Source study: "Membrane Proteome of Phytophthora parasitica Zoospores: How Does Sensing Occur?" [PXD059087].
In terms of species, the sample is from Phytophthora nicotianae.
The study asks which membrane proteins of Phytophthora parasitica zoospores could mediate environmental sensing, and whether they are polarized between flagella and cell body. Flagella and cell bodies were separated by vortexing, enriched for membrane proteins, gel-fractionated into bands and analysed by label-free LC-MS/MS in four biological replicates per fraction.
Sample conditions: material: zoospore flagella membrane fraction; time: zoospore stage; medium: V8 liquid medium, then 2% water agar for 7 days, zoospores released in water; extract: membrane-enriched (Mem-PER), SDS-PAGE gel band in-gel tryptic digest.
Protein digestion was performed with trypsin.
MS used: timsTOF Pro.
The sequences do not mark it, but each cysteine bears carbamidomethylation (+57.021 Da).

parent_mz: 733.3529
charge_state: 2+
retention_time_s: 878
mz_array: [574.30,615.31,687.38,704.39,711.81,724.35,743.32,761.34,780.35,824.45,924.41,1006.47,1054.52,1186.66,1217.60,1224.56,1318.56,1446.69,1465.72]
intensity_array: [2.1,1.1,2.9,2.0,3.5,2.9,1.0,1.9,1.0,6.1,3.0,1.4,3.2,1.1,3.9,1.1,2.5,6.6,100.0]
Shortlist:
* FTYTEHLNPSTR: 0.90
PTMs: none | Formula: C65H96N18O21 | Share of listed intensity explained: 84% | Bond coverage: 6 of 11
Identified fragments:
y5	574.30
y6	687.38
y7	824.45
y9	1054.52
y10	1217.60
b8	1006.47
b6-H2O	761.34
prec-H2O++	724.35
prec	1465.72